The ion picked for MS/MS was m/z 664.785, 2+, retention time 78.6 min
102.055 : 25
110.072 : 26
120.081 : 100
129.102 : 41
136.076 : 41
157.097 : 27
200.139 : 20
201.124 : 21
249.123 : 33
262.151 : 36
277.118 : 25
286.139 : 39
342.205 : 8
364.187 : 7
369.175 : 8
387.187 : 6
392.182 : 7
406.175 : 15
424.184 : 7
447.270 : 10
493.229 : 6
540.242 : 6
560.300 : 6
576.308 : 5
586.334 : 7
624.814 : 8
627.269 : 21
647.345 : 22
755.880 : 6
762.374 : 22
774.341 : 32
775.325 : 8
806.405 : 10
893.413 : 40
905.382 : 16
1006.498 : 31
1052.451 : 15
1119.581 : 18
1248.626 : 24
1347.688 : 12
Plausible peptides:
- EFFMFSYDSR (confidence 0.99)
PTMs: none
Formula: C62H81N13O18S
Calculated monoisotopic mass: 1327.5543 Da
Neutral mass: 1327.555 Da
Ion assignments: 102.055 a1+, 120.081 imm(F), 136.076 imm(Y), 249.123 a2+, 262.151 y2+, 277.118 b2+, 406.175 b3-H2O+, 424.184 b3+, 540.242 y4+, 627.269 y5+, 774.341 y6+, 905.382 y7+, 1052.451 y8+

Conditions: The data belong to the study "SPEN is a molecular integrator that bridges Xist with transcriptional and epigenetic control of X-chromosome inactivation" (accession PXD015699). Sample organism: Mus musculus. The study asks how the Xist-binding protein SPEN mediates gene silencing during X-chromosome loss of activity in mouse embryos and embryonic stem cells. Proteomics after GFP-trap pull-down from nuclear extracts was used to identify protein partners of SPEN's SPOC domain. Sample details: material: nuclear extract; extract: GFP-trap immunoprecipitate. Digestion: trypsin. Spectra were acquired by HCD fragmentation; the instrument was Q Exactive HF-X.